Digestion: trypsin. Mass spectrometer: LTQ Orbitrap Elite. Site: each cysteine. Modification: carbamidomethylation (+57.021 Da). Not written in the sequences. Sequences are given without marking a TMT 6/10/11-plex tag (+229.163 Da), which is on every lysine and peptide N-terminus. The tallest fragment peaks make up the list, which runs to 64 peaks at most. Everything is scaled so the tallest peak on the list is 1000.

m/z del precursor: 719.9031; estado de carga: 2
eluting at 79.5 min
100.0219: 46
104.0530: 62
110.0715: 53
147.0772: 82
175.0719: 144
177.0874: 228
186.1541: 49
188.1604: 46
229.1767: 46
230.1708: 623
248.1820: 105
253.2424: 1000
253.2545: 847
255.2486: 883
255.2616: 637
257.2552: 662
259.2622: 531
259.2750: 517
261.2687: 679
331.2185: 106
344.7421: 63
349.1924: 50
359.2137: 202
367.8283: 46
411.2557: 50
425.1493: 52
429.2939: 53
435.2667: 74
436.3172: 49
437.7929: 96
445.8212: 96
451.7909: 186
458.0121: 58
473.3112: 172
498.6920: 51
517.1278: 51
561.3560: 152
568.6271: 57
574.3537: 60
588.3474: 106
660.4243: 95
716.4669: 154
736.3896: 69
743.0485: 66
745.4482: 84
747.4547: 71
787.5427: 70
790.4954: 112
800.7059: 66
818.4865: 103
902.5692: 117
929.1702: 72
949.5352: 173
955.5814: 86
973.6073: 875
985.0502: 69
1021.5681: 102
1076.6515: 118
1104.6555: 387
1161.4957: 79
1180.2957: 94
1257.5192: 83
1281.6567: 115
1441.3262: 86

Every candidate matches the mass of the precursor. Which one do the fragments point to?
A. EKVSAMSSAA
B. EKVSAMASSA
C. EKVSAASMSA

Chosen: B (EKVSAMASSA).

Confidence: 0.99
Labelled peaks: 973.6073 b5+, 230.1708 whole tag, 1104.6555 b6+, 177.0874 y2+, 359.2137 b1+, 716.4669 b2+, 1076.6515 a6+, 902.5692 b4+, 588.3474 b7++, 331.2185 a1+, 787.5427 a3+, 104.0530 immonium M